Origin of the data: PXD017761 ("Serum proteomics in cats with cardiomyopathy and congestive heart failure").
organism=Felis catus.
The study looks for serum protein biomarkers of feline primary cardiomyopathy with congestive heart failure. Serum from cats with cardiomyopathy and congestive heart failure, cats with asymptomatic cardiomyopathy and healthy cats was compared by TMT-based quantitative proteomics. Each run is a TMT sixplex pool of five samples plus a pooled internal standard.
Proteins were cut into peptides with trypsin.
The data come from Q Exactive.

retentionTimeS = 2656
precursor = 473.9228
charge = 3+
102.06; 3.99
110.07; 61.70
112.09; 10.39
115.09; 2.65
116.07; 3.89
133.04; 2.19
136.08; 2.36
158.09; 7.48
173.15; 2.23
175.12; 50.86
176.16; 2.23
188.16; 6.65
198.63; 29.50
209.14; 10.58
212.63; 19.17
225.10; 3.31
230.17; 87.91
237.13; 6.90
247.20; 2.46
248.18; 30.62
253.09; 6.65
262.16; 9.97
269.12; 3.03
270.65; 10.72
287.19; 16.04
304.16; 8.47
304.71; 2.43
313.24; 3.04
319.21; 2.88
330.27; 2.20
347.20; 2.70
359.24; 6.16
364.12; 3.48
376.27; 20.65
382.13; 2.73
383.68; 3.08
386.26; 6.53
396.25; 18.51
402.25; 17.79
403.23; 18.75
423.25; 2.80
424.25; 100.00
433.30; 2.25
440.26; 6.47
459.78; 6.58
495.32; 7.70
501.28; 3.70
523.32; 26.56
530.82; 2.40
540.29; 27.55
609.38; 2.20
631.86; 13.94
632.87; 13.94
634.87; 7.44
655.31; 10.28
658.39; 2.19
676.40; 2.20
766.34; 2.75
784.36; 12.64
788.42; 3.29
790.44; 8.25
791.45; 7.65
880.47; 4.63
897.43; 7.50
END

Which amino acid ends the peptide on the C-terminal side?
Arginine [R].

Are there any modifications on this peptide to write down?
Yes. Modification(s): a TMT 6/10/11-plex tag on the N-terminus and deamidation on N6.

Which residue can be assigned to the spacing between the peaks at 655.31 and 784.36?
The gap comes to 129.05. The residue that fits is glutamate (E), residue mass 129.04.

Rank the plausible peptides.
(tmt)-GHVLEN(deam)HVER
Estimated probability: 99%
Runners-up: none

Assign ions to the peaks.
175.12 is y1, 304.16 is y2, 403.23 is y3, 540.29 is y4, 270.65 is y4 2+, 655.31 is y5, 784.36 is y6, 287.19 is b1, 424.25 is b2, 212.63 is b2 2+, 523.32 is b3, 262.16 is b3 2+, 880.47 is b6, 158.09 is y1-NH3, 766.34 is y6-H2O, 383.68 is y6-H2O 2+, 396.25 is a2, 495.32 is a3, 209.14 is internal HV-CO, 225.10 is internal N(deam)H-CO, 237.13 is internal HV, 253.09 is internal N(deam)H, 364.12 is internal EN(deam)H-H2O, 382.13 is internal EN(deam)H, 102.06 is imm(E), 110.07 is imm(H), 112.09 is imm(R-NH3), 230.17 is tag ion

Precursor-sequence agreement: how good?
Since the calculated m/z is 473.9229, the error works out to -0.2 ppm.

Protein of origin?
Inter-alpha-trypsin inhibitor heavy chain H1 (ITIH1, A0ABI8AD18), residues 554 to 563.

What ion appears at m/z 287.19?
mz=287.19; ion=b1; description=the first residue (G), charge 1+

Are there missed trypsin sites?
Zero missed sites.